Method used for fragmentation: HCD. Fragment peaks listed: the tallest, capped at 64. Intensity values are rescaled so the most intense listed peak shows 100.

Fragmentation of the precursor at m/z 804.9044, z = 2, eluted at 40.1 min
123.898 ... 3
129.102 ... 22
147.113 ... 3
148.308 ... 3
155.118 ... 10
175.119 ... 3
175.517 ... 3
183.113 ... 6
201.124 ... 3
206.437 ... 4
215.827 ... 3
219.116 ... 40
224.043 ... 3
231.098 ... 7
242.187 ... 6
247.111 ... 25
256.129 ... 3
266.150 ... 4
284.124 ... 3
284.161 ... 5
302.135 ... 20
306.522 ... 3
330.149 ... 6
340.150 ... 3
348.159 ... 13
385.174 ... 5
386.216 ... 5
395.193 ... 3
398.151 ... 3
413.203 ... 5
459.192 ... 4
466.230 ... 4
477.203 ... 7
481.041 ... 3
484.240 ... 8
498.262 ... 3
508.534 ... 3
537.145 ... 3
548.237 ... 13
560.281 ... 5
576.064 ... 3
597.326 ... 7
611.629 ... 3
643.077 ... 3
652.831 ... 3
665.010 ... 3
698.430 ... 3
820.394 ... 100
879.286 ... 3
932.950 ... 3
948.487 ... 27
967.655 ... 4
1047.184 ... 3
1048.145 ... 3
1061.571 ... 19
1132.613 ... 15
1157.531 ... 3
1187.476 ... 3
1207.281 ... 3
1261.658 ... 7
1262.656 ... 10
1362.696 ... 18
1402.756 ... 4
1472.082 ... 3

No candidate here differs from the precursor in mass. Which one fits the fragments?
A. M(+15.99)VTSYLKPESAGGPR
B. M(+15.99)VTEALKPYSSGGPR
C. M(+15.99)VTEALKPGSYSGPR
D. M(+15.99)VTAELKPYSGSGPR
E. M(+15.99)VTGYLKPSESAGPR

(B)

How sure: 99%
Assigned peaks:
- y1, 175.12
- b2-64, 183.11
- internal VT, 201.12
- a2, 219.12
- internal TE, 231.10
- internal LK, 242.19
- b2, 247.11
- internal TEA-18, 284.12
- b3-64, 284.16
- internal TEA, 302.14
- b3-18, 330.15
- b3, 348.16
- y4, 386.22
- b4-64, 413.20
- b4-18, 459.19
- y9-17(2+), 466.23
- b4, 477.20
- b5-64, 484.24
- b5, 548.24
- y6, 560.28
- b6-64, 597.33
- y8, 820.39
- y9, 948.49
- y10, 1061.57
- y11, 1132.61
- y12, 1261.66
- y12+i, 1262.66
- y13, 1362.70